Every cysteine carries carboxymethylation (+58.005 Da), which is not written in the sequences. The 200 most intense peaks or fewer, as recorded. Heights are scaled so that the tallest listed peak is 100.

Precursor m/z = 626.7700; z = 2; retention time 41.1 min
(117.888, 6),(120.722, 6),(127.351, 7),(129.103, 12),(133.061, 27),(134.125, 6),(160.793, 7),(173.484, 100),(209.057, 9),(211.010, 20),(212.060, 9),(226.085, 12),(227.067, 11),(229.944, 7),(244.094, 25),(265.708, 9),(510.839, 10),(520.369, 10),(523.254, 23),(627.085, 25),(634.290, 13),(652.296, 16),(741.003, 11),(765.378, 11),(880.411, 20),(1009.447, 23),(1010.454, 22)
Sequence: DQEDLEDFNK, probability 99%
Formula: C52H77N13O23
Theoretical neutral mass: 1251.5255 Da
Matched intensity: 41%
Bond coverage: 5 of 9
Protein: EF-hand domain-containing protein (MEDL_62387, A0A8S3VAT8)
Location: 175-184
Species: Mytilus edulis
Peak identities:
* 523.254 = y4
* 652.296 = y5
* 765.378 = y6
* 880.411 = y7
* 1009.447 = y8
* 244.094 = b2
* 129.103 = y1-H2O
* 634.290 = y5-H2O
* 226.085 = b2-H2O
* 227.067 = b2-NH3
* 1010.454 = y8 iso1

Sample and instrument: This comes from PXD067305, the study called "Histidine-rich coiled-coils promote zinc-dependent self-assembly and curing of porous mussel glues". organism=Mytilus edulis. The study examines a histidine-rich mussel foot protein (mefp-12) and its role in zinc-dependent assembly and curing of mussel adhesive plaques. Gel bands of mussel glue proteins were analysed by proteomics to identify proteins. Digestion protease: trypsin. Instrument for these spectra: Orbitrap Fusion.